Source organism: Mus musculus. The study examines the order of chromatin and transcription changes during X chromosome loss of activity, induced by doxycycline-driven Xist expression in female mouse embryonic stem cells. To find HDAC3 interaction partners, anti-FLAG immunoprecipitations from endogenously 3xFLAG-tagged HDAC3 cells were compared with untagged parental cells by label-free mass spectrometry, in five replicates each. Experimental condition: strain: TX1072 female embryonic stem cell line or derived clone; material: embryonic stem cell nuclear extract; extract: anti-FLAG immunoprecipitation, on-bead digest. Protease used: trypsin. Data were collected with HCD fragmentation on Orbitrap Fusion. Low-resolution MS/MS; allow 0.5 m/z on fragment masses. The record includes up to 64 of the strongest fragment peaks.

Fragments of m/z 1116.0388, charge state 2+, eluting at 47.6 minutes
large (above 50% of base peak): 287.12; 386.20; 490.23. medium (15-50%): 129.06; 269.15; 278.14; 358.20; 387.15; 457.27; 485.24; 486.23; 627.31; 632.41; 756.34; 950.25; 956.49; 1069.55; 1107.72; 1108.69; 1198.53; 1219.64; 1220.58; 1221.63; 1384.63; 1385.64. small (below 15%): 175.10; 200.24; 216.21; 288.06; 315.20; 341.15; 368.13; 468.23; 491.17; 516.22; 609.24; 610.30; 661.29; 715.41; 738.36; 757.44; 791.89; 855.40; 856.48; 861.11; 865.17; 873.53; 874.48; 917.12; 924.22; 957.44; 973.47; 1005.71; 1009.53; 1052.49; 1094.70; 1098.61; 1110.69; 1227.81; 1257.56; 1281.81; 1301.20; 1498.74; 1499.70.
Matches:
1) ASQVVFTNGEEITVEHPDMK, 0.99
Modified residues: none
Elemental formula: C96H151N25O34S
Precursor mass error: +2.4 ppm
Taxon: Mus musculus
Observed mass: 2230.063 Da
Peak annotations:
386.20 → b4
490.23 → y4
287.12 → b3
485.24 → b5
756.34 → y6
1384.63 → y12
627.31 → y5
956.49 → y8
278.14 → y2
387.15 → b4 M+1
358.20 → a4
1385.64 → y12 M+1
486.23 → b5 M+1
457.27 → a5
129.06 → y1-H2O
1069.55 → y9
269.15 → b3-H2O
1198.53 → y10
632.41 → b6
491.17 → y4 M+1
855.40 → y7
1257.56 → b12-H2O
610.30 → y5-NH3
609.24 → y5-H2O
368.13 → b4-H2O
957.44 → y8 M+1
1052.49 → y9-NH3
715.41 → b7-H2O
468.23 → b5-NH3
1498.74 → y13
856.48 → y7 M+1
757.44 → y6 M+1
738.36 → y6-H2O